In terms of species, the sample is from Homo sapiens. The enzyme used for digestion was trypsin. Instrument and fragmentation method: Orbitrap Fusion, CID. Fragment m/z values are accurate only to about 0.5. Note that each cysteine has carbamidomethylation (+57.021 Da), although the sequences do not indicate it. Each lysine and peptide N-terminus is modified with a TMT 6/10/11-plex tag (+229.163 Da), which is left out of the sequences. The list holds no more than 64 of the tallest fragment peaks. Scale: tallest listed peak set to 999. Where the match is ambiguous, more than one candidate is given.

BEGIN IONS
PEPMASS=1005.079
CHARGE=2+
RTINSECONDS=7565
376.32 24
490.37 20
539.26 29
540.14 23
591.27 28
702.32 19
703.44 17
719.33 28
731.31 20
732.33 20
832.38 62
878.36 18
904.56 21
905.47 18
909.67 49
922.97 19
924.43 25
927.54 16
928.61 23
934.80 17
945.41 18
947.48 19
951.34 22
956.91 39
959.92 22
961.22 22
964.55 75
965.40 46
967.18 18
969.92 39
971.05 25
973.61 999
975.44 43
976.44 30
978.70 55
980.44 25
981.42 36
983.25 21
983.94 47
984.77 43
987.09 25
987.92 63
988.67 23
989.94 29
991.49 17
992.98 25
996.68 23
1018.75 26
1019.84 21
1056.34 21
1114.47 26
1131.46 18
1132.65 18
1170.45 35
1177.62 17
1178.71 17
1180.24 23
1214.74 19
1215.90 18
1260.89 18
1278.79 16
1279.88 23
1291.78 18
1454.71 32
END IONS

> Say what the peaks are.
376.32 -> y1 +K, 490.37 -> y2 +N, 591.27 -> y3 +T, 719.33 -> y4 +Q, 832.38 -> y5 +L, 991.49 -> b7, 1177.62 -> b8 +W, 1114.47 -> y7-NH3, 973.61 -> b7-H2O

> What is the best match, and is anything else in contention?
LTSTVM(+15.99)LWLQTNK
ID confidence: 0.99
Alternative assignments: none in contention

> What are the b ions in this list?
b7 and b8.